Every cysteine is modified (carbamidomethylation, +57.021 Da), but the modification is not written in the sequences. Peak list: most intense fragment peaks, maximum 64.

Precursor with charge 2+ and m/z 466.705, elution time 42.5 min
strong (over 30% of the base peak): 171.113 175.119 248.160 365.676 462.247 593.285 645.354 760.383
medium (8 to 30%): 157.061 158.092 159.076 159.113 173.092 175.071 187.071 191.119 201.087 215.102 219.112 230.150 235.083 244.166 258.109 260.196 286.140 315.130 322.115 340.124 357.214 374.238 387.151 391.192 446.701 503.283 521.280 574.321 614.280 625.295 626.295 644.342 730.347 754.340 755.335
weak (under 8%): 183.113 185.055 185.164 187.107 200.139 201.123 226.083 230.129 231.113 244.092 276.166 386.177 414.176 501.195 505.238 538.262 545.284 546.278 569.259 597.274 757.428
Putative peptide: SDHMWTR (secure)
Calculated mass: 931.3970 Da | Explained intensity: 27% | From protein: DNA alkylation repair enzyme (SPO2798, Q5LPQ0) | Taxon: Ruegeria pomeroyi | Measured neutral mass: 931.395 Da
Identified fragments: 175.119 = y1, 276.166 = y2, 462.247 = y3, 593.285 = y4, 730.347 = y5, 365.676 = y5²⁺, 340.124 = b3, 158.092 = y1-NH3, 185.055 = b2-H2O, 322.115 = b3-H2O, 175.071 = a2

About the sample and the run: The study covers Alteromonas macleodii and Ruegeria pomeroyi DSS-3. Sample details: strain: DSS-3; material: cells; medium: acetate. Digest: trypsin. Spectrometer: Orbitrap Fusion.